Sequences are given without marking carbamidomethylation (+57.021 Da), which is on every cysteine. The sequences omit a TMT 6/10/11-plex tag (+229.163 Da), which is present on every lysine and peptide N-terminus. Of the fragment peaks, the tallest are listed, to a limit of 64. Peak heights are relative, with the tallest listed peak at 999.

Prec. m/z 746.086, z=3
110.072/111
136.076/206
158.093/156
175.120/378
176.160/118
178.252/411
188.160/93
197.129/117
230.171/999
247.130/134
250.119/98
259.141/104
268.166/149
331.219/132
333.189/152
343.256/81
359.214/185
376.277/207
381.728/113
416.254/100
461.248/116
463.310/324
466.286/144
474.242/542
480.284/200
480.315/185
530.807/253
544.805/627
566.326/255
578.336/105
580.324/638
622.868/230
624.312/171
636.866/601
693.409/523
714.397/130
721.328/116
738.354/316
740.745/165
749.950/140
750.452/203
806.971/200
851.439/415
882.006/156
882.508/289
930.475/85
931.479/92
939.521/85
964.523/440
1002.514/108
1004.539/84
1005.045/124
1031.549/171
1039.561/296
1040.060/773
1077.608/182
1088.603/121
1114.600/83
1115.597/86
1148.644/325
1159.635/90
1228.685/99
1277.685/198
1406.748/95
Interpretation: EDKQEALLLNYQGTR, confident
Mods: only the fixed ones | Matched intensity: 62% | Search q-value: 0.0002 | From protein: Tyrosine recombinase XerC (xerC, B8FRH1) | Position in protein: 201-215 | Organism: Desulfitobacterium hafniense | Precursor neutral mass: 2235.236 Da | Order not fixed by the main ion series: G13-T14
Fragment assignments:
- y1, 175.120
- y3, 333.189
- y4, 461.248
- y5, 624.312
- y6, 738.354
- y7, 851.439
- y8, 964.523
- y9, 1077.608
- y10, 1148.644
- y11, 1277.685
- y13^2, 882.006
- y14^2, 939.521
- b1, 359.214
- b2, 474.242
- b3^2, 416.254
- b4^2, 480.284
- b5, 1088.603
- b5^2, 544.805
- b6, 1159.635
- b6^2, 580.324
- b7^2, 636.866
- b8^2, 693.409
- b9^2, 749.950
- b10^2, 806.971
- y1-NH3, 158.093
- y2-NH3, 259.141
- y6-NH3, 721.328
- a1, 331.219
- immonium Y, 136.076
- whole tag, 230.171
- b9^2 iso1, 750.452
- y13^2 iso1, 882.508

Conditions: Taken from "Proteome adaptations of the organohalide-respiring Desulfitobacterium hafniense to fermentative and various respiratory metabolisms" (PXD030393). This sample is of Desulfitobacterium hafniense DCB-2 origin. Recorded for this sample: strain: DCB-2; material: cells; extract: OFF-Gel peptide fraction; fraction: 02. Protease for the digest: trypsin. Fragmentation was carried out by HCD, with Orbitrap Fusion Lumos as the instrument.